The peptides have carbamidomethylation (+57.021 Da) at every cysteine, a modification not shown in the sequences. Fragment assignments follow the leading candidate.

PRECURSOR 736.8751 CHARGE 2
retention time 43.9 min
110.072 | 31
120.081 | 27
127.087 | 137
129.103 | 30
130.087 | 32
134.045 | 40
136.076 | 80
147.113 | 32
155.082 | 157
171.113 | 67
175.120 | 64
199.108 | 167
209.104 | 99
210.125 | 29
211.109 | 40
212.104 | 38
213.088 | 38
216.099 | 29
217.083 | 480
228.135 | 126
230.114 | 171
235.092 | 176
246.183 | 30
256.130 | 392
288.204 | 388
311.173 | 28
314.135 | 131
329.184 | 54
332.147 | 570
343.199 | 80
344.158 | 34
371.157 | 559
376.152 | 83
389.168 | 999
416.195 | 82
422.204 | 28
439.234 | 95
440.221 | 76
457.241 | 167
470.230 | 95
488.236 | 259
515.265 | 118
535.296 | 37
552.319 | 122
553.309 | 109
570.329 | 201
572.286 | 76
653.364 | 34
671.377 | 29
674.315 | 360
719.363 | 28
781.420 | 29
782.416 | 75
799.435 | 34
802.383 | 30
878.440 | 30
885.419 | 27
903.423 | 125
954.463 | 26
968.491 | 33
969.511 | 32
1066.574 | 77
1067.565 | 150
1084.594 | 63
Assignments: 134.05 (y1), 235.09 (y2), 332.15 (y3), 389.17 (y4), 488.24 (y5), 674.32 (y6), 802.38 (y7), 903.42 (y8), 228.14 (b2), 329.18 (b3), 457.24 (b4), 570.33 (b5), 671.38 (b6), 799.44 (b7), 1084.59 (b9), 217.08 (y2-H2O), 314.14 (y3-H2O), 371.16 (y4-H2O), 470.23 (y5-H2O), 885.42 (y8-H2O), 210.13 (b2-H2O), 211.11 (b2-NH3), 311.17 (b3-H2O), 439.23 (b4-H2O), 440.22 (b4-NH3), 552.32 (b5-H2O), 553.31 (b5-NH3), 653.36 (b6-H2O), 781.42 (b7-H2O), 782.42 (b7-NH3), 968.49 (b8-NH3), 1066.57 (b9-H2O), 1067.57 (b9-NH3), 127.09 (int GP-CO), 155.08 (int GP), 171.11 (int PT-CO), 199.11 (int PT), 212.10 (int TQ-H2O), 216.10 (int NT), 230.11 (int TQ), 256.13 (int GPT), 343.20 (int TQI), 344.16 (int NTQ), 416.20 (int TQW), 515.27 (int TQWV)
Best candidate: LNTQITQWVGPTN(+0.98) [high]
Formula: C65H101N17O22 | Theoretical neutral mass: 1471.7307 Da | Error: +3.4 ppm | Explained intensity: 85% | Protein: ER membrane protein complex subunit 9 (EMC9, Q9Y3B6) | Measured neutral mass: 1471.736 Da

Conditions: organism=Homo sapiens. Fragmentation by HCD.